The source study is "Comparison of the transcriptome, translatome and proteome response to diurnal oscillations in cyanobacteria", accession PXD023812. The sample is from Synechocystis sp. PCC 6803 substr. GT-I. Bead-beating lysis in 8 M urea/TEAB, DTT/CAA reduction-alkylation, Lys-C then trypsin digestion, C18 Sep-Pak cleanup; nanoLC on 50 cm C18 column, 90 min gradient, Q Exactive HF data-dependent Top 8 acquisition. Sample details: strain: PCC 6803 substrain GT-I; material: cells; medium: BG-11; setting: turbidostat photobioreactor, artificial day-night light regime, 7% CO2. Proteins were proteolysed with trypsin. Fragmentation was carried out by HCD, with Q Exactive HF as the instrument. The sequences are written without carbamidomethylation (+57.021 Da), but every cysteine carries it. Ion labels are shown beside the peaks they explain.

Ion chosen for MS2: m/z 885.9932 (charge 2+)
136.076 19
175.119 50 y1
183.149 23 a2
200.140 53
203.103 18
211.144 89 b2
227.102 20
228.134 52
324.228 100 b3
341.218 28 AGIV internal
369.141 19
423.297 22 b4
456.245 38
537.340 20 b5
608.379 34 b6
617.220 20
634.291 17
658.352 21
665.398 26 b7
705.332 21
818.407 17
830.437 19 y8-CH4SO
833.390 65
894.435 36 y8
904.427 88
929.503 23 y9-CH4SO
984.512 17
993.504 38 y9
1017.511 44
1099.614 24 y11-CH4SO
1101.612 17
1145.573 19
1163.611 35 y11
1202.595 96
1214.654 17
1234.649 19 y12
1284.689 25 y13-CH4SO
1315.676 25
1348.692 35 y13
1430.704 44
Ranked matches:
- (+26)-IALVNAGIVGM(ox)TVSEVR (confidence 90%)
Calculated mass: 1769.9710 Da
Mass error: +0.5 ppm
Cleavages seen: 9 of 16
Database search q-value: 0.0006
Protein: Nitrogen regulatory protein P-II (glnB, Q55247)
Protein positions: 18-34
Protein's organism: Synechocystis sp.
Measured neutral mass: 1769.972 Da
Order taken from the database: I1-A2, G10-V16